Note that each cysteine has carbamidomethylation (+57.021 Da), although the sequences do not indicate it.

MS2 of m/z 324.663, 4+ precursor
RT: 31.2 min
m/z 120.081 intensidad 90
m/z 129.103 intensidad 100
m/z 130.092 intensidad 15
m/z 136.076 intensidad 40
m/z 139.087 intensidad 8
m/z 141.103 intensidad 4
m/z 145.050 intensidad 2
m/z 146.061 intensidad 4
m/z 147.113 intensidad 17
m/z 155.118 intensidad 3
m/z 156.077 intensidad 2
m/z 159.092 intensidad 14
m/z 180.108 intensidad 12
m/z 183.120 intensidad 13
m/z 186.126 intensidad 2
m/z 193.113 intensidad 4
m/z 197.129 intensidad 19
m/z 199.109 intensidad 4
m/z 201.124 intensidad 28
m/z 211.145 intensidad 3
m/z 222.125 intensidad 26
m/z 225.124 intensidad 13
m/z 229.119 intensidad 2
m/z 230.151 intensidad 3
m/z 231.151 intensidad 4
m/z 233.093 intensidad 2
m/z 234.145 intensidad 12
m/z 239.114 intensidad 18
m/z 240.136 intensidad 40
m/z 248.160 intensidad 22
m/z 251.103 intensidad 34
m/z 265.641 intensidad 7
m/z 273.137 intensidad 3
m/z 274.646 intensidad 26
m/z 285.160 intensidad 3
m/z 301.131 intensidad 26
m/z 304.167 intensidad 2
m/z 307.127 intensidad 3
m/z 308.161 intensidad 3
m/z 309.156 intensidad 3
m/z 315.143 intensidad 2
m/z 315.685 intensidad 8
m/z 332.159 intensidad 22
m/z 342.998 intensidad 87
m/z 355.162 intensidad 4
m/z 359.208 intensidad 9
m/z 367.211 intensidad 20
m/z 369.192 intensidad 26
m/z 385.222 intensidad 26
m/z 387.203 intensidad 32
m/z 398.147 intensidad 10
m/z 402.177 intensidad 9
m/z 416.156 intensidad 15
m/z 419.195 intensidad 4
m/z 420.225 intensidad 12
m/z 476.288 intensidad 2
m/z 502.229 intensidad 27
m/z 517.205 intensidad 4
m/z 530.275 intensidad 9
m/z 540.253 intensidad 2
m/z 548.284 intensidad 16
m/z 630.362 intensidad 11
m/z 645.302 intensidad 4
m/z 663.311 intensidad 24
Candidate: EKFDLDYHTK (confident)
PTMs: none
Monoisotopic mass: 1294.6194 Da
Cleavages seen: 5 of 9
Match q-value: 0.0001
Taxon: Brucella abortus
Precursor neutral mass: 1294.623 Da
Residues the ladder does not order: E1-L5
Assignments:
y1-H2O: 129.103
immonium F: 120.081
immonium Y: 136.076
b2-H2O: 240.136
b3-H2O: 387.203
int. DL-CO: 201.124
b4-H2O: 502.229
int. YH: 301.131
y4(2+): 274.646
y3: 385.222
y5: 663.311
y5(2+): 332.159
y2: 248.160
y3-H2O: 367.211
int. HT: 239.114
y1: 147.113
y4: 548.284
int. DYH: 416.156
y4-H2O: 530.275
int. YHT: 402.177
y4-H2O(2+): 265.641
y3(2+): 193.113
y5-H2O: 645.302
int. DYHT: 517.205
int. YH-CO: 273.137
a2: 230.151
b5-H2O(2+): 308.161
int. DL: 229.119

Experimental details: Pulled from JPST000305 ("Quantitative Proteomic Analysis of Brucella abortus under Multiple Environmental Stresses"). The sample analysed here came from Brucella abortus. Conditions of this sample: strain: 104-M; material: cells. Digestion was done with trypsin. Instrument = Q Exactive.